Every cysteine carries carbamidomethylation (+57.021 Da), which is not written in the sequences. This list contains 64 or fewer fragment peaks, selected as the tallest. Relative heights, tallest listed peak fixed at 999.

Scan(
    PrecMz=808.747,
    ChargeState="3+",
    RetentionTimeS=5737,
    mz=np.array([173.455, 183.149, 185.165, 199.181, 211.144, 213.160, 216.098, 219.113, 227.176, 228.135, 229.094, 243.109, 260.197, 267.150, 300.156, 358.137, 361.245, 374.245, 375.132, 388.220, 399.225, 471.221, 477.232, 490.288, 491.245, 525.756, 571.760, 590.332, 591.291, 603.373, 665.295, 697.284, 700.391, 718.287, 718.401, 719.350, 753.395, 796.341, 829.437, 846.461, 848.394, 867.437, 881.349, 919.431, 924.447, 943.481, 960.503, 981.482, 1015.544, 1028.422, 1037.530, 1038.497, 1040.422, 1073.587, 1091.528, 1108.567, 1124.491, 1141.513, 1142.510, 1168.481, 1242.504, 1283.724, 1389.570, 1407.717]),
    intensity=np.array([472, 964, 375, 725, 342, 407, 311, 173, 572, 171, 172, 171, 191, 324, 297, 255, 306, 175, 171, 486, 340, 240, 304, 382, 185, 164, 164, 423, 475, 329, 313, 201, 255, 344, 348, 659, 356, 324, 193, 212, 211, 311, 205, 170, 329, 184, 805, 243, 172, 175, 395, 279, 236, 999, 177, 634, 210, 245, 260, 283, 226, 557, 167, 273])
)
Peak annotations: y_2 +LK = 260.197, y_3 +T = 361.245, y_4 +E = 490.288, y_5 +I = 603.373, y_6 +D = 718.401, y_7 +Q = 846.461, y_8 +N = 960.503, y_9 +L = 1073.587, y_11 +PI = 1283.724, b_5 = 590.332, b_6 +Y = 753.395, b_7 +N = 867.437, b_8 +N = 981.482, b_8++ = 491.245, b_9 +C = 1141.513, y_6-H2O = 700.391, y_7-NH3 = 829.437, y_8-NH3 = 943.481, b_9-NH3 = 1124.491, NQD internal = 358.137, LNQD internal = 471.221, b_9 iso1 = 1142.510
Ranking:
#1 KLNSFYNNCPILNQDIETLK [near certain]
Elemental formula: C107H170N28O34S; Theoretical neutral mass: 2423.2155 Da; Matched intensity: 36%; Cleavages seen: 13 of 19; Organism: Fusobacterium nucleatum; Observed mass: 2423.219 Da; Order not fixed by the main ion series: K1-F5, P10-I11, L19-K20

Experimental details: The sample analysed here came from Fusobacterium nucleatum subsp. nucleatum ATCC 23726. Recorded for this sample: strain: ATCC 23726; material: cells; genome: NZ_CP028109.1. The protein sample was treated with trypsin for digestion. Spectra from Orbitrap Fusion, fragmentation method HCD.